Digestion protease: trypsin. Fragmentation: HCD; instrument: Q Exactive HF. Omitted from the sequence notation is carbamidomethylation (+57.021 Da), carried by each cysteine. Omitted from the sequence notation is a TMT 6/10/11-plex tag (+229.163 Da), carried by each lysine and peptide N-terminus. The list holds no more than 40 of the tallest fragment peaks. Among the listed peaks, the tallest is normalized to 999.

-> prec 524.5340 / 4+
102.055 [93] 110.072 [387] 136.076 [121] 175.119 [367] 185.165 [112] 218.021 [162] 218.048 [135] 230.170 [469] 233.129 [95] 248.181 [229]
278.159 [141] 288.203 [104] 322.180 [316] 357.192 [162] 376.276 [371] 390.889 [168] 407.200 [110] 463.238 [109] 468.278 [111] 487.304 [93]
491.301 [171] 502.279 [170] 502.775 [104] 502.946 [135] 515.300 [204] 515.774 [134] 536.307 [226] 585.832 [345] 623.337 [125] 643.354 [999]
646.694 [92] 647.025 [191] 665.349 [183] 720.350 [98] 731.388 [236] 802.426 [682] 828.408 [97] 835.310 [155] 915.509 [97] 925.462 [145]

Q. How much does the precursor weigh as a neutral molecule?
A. The neutral mass is 2094.107 Da, from (m/z − 1.00728) × 4.

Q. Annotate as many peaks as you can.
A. 102.055 Imm-E; 110.072 Imm-H; 136.076 Imm-Y; 230.170 whole tag; 278.159 b3++; 376.276 y1; 390.889 b6+++; 407.200 b5++; 463.238 y5++; 468.278 b2; 536.307 y2; 585.832 b6++; 665.349 y3; 828.408 y4; 925.462 y5

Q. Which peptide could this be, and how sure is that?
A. {"THSEEKPYECK": "very strong, 99%"}